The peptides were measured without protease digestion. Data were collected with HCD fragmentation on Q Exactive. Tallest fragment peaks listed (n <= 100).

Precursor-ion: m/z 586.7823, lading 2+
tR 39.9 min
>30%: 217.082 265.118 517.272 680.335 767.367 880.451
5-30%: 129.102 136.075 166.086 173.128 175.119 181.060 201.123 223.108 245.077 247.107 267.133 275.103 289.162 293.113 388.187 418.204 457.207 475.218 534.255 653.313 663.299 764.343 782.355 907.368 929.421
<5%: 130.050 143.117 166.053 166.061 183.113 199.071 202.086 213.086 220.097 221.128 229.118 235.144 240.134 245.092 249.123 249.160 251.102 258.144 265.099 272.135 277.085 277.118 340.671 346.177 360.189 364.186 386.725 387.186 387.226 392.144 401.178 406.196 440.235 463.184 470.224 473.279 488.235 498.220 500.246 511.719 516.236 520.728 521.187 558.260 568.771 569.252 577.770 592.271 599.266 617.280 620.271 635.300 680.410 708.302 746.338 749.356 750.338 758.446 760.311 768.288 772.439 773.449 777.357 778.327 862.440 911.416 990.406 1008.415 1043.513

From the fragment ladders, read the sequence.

Converting the precursor at m/z 586.7823 (2+) to neutral mass gives 1171.550 Da.

y series, reading in from the C-terminus, initial value water plus a proton (19.018):
y1 175.119: +156.101 = R
y2 289.162: +114.043 = N
y3 418.204: +129.042 = E
y4 517.272: +99.068 = V
y5 680.335: +163.063 = Y
y6 767.367: +87.032 = S
y7 880.451: +113.084 = L/I
y8 1043.513: +163.062 = Y
From the final y ion to the whole peptide (MH+): 129.04 = E

b ladder, read from the N-terminal end, beginning with a proton (1.007):
b2 293.113: +292.106 = a gap consistent with E + Y
b3 406.196: +113.083 = L/I

The match is EYLSYVENR (calculated mass 1171.551 Da). Caveat: nothing in these steps tells L from I.

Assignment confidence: secure
Peaks accounted for:
767.37,y6
265.12,a2
880.45,y7
680.34,y5
517.27,y4
293.11,b2
136.08,Imm-Y
418.20,y3
289.16,y2
275.10,b2-H2O
475.22,b4-H2O
388.19,b3-H2O
175.12,y1
201.12,internal LS
173.13,internal LS-CO
223.11,internal SY-CO
183.11,internal LS-H2O
272.14,y2-NH3
749.36,y6-H2O
750.34,y6-NH3
251.10,internal SY
862.44,y7-H2O
401.18,y3-NH3
406.20,b3
229.12,internal VE
340.67,y5^2
1043.51,y8
364.19,internal YLS
500.25,y4-NH3
346.18,internal YLS-H2O